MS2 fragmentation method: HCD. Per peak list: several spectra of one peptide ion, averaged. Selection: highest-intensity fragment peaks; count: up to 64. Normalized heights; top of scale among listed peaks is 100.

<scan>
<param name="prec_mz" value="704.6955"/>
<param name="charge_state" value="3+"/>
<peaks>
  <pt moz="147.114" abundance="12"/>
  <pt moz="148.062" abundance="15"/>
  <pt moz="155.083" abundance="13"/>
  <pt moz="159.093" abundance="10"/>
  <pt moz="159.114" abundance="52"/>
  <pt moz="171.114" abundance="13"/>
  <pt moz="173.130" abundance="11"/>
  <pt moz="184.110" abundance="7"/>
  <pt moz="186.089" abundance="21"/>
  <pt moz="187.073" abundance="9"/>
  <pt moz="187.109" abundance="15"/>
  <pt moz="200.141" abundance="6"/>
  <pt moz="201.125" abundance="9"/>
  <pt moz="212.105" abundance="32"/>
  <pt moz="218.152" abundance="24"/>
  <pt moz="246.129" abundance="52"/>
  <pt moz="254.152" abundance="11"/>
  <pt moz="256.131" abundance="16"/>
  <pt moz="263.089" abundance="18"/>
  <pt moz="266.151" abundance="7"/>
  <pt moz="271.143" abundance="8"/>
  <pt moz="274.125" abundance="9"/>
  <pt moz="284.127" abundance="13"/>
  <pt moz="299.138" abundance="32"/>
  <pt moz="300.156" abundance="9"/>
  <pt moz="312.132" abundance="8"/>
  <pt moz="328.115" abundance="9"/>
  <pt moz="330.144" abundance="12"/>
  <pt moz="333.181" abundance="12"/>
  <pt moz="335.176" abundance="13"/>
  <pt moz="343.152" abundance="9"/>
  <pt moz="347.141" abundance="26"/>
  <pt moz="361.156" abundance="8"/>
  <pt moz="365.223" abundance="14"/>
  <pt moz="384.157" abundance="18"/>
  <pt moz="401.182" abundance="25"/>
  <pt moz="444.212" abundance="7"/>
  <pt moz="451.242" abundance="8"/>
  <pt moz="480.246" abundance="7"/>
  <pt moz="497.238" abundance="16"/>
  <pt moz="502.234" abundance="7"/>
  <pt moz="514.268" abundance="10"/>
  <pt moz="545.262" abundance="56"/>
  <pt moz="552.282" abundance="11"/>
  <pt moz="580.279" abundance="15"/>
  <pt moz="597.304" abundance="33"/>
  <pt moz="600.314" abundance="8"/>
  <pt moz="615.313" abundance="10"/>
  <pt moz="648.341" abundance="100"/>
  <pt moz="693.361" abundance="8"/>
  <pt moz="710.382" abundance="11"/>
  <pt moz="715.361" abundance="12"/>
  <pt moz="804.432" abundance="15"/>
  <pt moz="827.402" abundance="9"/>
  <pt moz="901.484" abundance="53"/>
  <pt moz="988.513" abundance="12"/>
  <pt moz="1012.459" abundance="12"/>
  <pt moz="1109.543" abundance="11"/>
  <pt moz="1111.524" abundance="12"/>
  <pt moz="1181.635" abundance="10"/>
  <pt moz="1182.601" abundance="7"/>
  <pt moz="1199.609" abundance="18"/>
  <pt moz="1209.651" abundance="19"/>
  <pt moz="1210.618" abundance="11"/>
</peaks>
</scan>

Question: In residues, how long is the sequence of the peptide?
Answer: Peptide length = 22 residues.

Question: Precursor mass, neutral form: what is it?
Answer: Subtract 1.00728 from the m/z and multiply the result by 3: 2111.065 Da.

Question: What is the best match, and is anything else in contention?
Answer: (+57.02)-AGSGALTLGQPNSPGVPADFAK (prob. 0.99)

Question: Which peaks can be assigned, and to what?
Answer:
| m/z | ion |
|---|---|
| 648.34 | y6 |
| 901.48 | y9 |
| 597.30 | b7-H2O |
| 299.14 | internal-PNS |
| 401.18 | b5 |
| 218.15 | y2 |
| 186.09 | b2 |
| 1199.61 | y12 |
| 804.43 | y8 |
| 365.22 | y3 |
| 284.13 | internal-PAD |
| 330.14 | b4 |
| 988.51 | y10 |
| 147.11 | y1 |
| 710.38 | b8-H2O |
| 552.28 | internal-PNSPGV |
| 254.15 | internal-PGV |
| 615.31 | b7 |
| 514.27 | b6 |
| 201.13 | y2-NH3 |
| 600.31 | y12++ |
| 312.13 | b4-H2O |
| 451.24 | y9++ |
| 1182.60 | y12-NH3 |
| 480.25 | y4 |
| 502.23 | internal-PADFA |
| 200.14 | y2-H2O |

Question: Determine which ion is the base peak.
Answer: At m/z 648.341: y6, corresponding to the last 6 residues (PADFAK), charge 1+.

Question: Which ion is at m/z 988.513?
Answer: It is y10 at m/z 988.513: the last 10 residues (SPGVPADFAK), charge 1+.